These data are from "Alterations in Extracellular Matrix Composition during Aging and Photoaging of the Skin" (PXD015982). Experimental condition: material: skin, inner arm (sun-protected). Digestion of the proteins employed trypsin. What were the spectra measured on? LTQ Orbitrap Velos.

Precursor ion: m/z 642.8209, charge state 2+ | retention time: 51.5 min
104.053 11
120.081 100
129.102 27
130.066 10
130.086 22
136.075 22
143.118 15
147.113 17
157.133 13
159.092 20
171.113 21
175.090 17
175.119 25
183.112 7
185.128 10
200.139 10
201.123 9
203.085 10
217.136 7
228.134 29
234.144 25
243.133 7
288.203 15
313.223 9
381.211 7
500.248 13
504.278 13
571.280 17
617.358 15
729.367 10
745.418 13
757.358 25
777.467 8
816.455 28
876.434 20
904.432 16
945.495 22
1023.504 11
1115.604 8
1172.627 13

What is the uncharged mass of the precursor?
1283.627 Da, calculated as (m/z − 1.00728) × 2.

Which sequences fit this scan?
RDVEAWFFSK
Confidence: 99%

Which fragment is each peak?
immonium F (120.081); y(1)-H2O (129.102); y(1)-NH3 (130.086); y(1) (147.113); immonium W (159.092); y(2) (234.144); y(3) (381.211); b(4) (500.248); b(5) (571.280); a(6) (729.367); b(6) (757.358); a(7) (876.434); b(7) (904.432)

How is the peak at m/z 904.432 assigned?
The ion at m/z 904.432 is b(7), corresponding to the first 7 residues (RDVEAWF), charge 1+.